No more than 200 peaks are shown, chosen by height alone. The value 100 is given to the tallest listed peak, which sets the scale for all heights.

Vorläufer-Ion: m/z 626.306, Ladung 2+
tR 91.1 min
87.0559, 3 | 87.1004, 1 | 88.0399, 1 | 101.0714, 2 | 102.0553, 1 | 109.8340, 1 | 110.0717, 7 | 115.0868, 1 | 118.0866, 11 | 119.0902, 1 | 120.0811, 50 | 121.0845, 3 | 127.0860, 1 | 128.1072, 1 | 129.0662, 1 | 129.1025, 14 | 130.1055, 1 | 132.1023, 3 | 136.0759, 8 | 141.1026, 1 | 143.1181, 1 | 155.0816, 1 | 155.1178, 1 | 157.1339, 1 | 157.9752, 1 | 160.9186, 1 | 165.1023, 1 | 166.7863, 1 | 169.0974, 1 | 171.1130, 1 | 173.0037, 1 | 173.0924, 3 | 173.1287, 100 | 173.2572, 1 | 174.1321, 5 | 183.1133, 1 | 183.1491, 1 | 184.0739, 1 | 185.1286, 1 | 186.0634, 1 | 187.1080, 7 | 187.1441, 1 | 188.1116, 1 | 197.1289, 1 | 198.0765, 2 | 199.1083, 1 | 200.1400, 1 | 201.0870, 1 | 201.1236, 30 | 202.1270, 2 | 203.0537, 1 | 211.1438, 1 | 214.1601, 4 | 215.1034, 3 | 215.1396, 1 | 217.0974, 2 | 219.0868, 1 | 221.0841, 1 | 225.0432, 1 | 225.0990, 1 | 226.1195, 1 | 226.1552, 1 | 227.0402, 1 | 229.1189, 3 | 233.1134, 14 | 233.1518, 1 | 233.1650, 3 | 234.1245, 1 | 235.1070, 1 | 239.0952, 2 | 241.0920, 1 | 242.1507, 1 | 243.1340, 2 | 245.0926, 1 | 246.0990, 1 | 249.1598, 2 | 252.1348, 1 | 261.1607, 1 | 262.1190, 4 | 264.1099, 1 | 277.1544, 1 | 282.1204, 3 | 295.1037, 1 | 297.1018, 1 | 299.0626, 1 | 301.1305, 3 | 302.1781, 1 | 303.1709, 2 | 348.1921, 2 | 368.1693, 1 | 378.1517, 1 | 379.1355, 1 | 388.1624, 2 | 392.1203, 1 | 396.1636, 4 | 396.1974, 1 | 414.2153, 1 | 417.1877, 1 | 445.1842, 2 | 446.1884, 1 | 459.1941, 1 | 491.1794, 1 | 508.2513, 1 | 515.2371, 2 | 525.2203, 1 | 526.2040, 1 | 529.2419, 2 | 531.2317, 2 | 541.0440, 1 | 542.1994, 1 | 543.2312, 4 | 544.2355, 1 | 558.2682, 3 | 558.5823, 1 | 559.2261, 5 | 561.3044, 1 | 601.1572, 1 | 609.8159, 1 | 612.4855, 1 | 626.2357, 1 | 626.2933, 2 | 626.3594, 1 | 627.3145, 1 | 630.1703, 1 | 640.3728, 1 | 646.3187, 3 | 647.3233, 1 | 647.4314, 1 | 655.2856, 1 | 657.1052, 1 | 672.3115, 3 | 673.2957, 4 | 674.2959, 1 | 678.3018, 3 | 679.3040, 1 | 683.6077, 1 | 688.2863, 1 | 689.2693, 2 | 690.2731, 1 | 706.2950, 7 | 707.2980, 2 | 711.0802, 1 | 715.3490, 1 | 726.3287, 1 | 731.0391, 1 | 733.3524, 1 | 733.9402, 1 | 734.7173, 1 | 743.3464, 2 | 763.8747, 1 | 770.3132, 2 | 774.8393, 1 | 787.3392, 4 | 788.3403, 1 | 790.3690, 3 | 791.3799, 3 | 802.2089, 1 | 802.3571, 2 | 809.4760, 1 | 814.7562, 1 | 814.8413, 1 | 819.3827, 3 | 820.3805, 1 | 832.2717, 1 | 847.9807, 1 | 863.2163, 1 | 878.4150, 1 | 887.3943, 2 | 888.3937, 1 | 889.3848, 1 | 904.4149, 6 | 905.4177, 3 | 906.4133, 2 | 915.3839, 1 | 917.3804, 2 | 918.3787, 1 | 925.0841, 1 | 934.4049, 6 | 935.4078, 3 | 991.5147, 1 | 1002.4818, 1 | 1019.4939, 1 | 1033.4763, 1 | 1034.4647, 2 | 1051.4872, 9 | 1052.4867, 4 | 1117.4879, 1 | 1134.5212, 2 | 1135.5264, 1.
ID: SLFNGSHYLDV (firm, 99%)
Modifications: none; Formula: C57H82N14O18; Monoisotopic mass: 1250.5932 Da; Explained intensity: 62%; Precursor neutral mass: 1250.597 Da; Order not shown by the fragments: S1-L2, Y8-L9
Assignments: 173.1287 a2; 120.0811 Imm-F; 201.1236 b2; 233.1134 y2; 118.0866 y1; 1051.4872 y9; 136.0759 Imm-Y; 110.0717 Imm-H; 904.4149 y8; 174.1321 a2 isotope; 262.1190 FN internal; 1052.4867 y9 isotope; 396.1636 NGSH internal; 790.3690 y7; 87.0559 Imm-N; 282.1204 GSH internal; 646.3187 y5; 215.1034 y2-H2O; 301.1305 HY internal; 905.4177 y8 isotope; 229.1189 LD internal; 121.0845 Imm-F isotope; 233.1650 LF-CO internal; 743.3464 b7; 348.1921 b3; 529.2419 HYLD internal; 202.1270 b2 isotope; 1034.4647 y9-NH3; 906.4133 y8 2nd isotope; 445.1842 GSHY internal; 249.1598 YL-CO internal; 1134.5212 b10; 887.3943 y8-NH3; 388.1624 SHY internal; 889.3848 b8-NH3; 225.0990 SH internal; 1019.4939 b9; 234.1245 FN-CO internal; 261.1607 LF internal; 888.3937 y8-NH3 isotope; 733.3524 y6; 1135.5264 b10 isotope; 88.0399 Imm-D; 1033.4763 y9-H2O; 715.3490 a7; 647.3233 y5 isotope; 1117.4879 b10-NH3; 277.1544 YL internal; 414.2153 HYL internal; 446.1884 GSHY internal isotope; 183.1133 b2-H2O; 264.1099 GSH-H2O internal; 119.0902 y1 isotope

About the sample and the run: Sample origin: Homo sapiens. Recorded for this sample: strain: HAP1; material: cultured cells; extract: HLA class I immunopeptides (W6/32 immunoprecipitation). No protease step here; the peptides were measured undigested. Acquisition: HCD on Q Exactive HF.